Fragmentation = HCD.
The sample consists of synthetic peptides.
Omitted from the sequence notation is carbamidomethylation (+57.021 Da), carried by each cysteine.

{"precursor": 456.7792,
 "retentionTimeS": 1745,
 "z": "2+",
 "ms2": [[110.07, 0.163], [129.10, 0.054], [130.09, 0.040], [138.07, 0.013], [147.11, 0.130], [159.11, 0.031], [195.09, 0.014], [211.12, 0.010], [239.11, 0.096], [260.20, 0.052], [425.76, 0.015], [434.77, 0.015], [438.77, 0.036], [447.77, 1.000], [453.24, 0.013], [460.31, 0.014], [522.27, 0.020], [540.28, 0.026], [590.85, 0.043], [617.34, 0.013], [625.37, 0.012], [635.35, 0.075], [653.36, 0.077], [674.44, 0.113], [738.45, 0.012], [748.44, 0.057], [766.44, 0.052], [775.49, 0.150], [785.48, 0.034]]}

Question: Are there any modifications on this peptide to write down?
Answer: No modifications to list.

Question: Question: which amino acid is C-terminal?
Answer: Lysine, i.e. K.

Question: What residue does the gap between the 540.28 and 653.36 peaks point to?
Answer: The interval measures 113.08 and matches leucine or isoleucine (L/I), residue mass 113.08.

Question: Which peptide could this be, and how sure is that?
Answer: HTTLSLLK (firm)

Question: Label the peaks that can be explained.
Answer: 110.07 immonium H, 129.10 y1-H2O, 130.09 y1-NH3, 147.11 y1, 211.12 a2, 239.11 b2, 260.20 y2, 447.77 precursor-H2O(2+), 453.24 b4, 460.31 y4, 522.27 b5-H2O, 540.28 b5, 625.37 a6, 635.35 b6-H2O, 653.36 b6, 674.44 y6, 738.45 a7, 748.44 b7-H2O, 766.44 b7, 775.49 y7

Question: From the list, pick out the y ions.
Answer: y1, y2, y4, y6 and y7.

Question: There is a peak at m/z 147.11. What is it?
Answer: m/z 147.11 is identified as y1, representing the last residue (K), charge 1+.